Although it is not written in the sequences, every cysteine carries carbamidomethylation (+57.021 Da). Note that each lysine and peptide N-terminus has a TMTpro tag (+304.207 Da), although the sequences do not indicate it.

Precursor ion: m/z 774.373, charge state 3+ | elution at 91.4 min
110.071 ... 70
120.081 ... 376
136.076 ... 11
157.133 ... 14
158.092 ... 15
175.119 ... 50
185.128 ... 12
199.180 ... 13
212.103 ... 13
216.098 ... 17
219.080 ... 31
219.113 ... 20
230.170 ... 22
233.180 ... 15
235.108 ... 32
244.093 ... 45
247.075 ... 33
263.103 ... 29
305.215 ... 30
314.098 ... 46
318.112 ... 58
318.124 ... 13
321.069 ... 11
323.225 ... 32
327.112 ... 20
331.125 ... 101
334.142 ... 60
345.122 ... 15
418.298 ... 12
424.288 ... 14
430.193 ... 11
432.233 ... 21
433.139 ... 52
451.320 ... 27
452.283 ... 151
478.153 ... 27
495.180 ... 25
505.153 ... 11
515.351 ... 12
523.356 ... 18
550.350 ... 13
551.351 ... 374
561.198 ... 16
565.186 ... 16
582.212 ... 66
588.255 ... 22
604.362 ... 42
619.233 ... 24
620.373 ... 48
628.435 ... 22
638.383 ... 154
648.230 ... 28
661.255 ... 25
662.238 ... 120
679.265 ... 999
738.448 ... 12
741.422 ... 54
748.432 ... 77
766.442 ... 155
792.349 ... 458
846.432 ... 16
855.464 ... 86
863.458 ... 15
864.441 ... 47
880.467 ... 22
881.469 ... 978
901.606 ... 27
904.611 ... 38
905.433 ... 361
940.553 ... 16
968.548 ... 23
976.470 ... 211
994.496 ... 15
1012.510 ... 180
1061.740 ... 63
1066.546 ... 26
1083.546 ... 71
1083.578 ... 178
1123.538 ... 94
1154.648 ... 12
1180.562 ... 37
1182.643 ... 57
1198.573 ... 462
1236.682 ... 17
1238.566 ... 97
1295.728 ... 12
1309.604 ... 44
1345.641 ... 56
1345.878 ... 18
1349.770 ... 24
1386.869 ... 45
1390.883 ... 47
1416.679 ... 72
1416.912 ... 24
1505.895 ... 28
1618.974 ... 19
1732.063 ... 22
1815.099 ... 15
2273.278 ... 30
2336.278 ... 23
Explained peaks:
y5 679.265
b5 881.469
b8 1198.573
y6 792.349
imm(F) 120.081
b2 551.351
y7 905.433
y8 976.470
b6 1012.510
b4 766.442
b3 638.383
b1 452.283
y5-NH3 662.238
int(SQD) 331.125
y10 1238.566
y9 1123.538
b4-H2O 748.432
b10 1416.679
b7 1083.546
y4 582.212
int(ADF) 334.142
int(DMA) 318.112
b9 1345.641
int(DMAD) 433.139
y1 175.119
b3-H2O 620.373
b5-NH3 864.441
int(QD) 244.093
y11 1309.604
b8-H2O 1180.562
int(DM) 247.075
int(DF-CO) 235.108
int(DM-CO) 219.080
intact tag 305.215
int(DF) 263.103
y3-NH3 478.153
y5-H2O 661.255
y3 495.180
int(PSC-H2O) 327.112
int(FA) 219.113
a2 523.356
int(SQ) 216.098
y4-NH3 565.186
b6-H2O 994.496
b5-H2O 863.458
y1-NH3 158.092
int(PSC) 345.122
a1 424.288
int(AI-CO) 157.133
y2-NH3 318.124
a4 738.448
int(AI) 185.128
int(PSCC) 505.153
int(VSQD) 430.193
int(CC) 321.069
Best hit: FVSQDMADFAILPSCCR (very strong)
Formula: C94[13C]7H158N24[15N]2O30S3
Bonds covered: 15 of 16
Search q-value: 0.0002
Species: Rattus norvegicus
Precursor neutral mass: 2320.097 Da
Residues whose order the peaks leave open: none

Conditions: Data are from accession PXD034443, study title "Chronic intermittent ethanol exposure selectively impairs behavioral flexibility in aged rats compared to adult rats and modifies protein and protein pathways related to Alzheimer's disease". The material is from Rattus norvegicus. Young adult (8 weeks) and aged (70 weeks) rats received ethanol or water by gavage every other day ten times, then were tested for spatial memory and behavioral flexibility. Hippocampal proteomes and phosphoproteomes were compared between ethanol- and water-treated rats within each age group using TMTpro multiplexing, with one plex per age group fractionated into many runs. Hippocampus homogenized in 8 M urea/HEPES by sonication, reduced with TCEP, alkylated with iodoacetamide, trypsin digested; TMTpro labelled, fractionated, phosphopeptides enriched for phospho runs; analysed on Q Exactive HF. The sample: material: hippocampus; time: aged (70 weeks old at start); tmt mix: ethanol gavage and water gavage rats; fraction: 7. Digestion of the proteins employed trypsin. The mass spectrometer was Q Exactive HF.